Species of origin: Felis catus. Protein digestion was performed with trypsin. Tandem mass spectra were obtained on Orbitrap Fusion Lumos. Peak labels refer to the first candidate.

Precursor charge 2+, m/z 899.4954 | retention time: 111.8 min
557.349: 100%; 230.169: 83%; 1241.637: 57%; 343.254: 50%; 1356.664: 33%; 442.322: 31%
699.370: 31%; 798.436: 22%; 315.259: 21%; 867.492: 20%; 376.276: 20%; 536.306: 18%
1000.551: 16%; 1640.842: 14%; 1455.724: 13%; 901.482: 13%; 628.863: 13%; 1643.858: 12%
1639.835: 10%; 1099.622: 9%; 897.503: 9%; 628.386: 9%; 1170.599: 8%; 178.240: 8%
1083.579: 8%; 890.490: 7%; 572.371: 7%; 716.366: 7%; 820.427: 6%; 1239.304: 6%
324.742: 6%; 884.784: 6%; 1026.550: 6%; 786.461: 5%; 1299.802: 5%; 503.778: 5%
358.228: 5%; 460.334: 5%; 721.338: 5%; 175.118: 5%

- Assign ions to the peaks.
  y1 +K(+229.16) = 376.276 | y2 +C(+57.02) = 536.306 | y3 +Y = 699.370 | y4 +V = 798.436 | y5 +V = 897.503 | y6 +E = 1026.550 | y7 +G = 1083.579 | y8 +S = 1170.599 | y9 +A = 1241.637 | y10 +N(+0.98) = 1356.664 | y11 +V = 1455.724 | b1 +(+229.16)-L = 343.254 | b2 +V = 442.322 | b3 +N(+0.98) = 557.349 | b4 +A = 628.386 | b7 +SGE = 901.482 | b8 +V = 1000.551 | b9 +V = 1099.622 | a1 = 315.259 | prec-18(2+) = 890.490 | cleaved tag = 230.169

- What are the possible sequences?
  1. (+229.16)-LVN(+0.98)ASGEVVYC(+57.02)K(+229.16) [99%]

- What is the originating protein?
  Catalase (CAT, A0ABI7Z787), residues 272 to 283.

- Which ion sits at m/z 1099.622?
  The ion observed at m/z 1099.622 is b9. It represents the first 9 residues (LVNASGEVV), charge 1+.

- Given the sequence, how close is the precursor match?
  The error is +0.8 ppm relative to the theoretical m/z of 899.4947.

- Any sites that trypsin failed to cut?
  It has none.